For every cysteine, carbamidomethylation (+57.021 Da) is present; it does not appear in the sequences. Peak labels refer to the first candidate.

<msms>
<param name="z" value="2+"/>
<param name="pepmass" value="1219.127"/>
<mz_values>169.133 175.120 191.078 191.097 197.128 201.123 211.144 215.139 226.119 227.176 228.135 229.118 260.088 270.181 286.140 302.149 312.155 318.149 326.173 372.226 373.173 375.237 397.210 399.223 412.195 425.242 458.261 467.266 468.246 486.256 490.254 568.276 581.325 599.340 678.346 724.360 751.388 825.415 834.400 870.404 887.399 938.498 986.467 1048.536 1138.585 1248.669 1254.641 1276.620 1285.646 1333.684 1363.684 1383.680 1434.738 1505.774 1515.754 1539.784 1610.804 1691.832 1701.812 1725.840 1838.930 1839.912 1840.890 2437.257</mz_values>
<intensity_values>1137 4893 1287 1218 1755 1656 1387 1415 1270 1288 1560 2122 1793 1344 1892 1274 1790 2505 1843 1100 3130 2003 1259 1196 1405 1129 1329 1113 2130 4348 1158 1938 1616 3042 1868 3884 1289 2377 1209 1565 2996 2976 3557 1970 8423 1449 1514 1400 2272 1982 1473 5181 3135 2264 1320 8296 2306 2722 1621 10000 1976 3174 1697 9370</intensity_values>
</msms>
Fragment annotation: 175.120 y1, 197.128 TL-H2O internal, 201.123 VT internal, 215.139 TL internal, 227.176 LL internal, 228.135 AGV internal, 229.118 DL internal, 260.088 b3, 286.140 GDL internal, 373.173 b4, 375.237 y3, 399.223 GDLL internal, 458.261 a5, 468.246 b5-H2O, 486.256 b5, 581.325 b6-H2O, 599.340 b6, 825.415 y7, 938.498 y8, 1138.585 y21-NH3²⁺, 1254.641 y11, 1383.680 y12, 1539.784 y14, 1610.804 y15, 1725.840 y16, 1838.930 y17, 2437.257 precursor
Possible identities: {"SGDLLLLDAGVETNTLYTADVTR": "98%"}
Precursor neutral mass: 2436.239 Da

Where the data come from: The sample originates from Streptomyces rimosus subsp. rimosus. Glass-bead lysis in ammonium bicarbonate, trifluoroethanol, DTT/iodoacetamide, trypsin digestion, SepPak cleanup; nanoLC C18 67 min gradient on Q Exactive Plus, data-dependent top 10 HCD; MaxQuant label-free quantification. Sample conditions: material: cells. The proteins were cleaved with trypsin. The software merged each recognised isotope cluster into one peak at charge 1.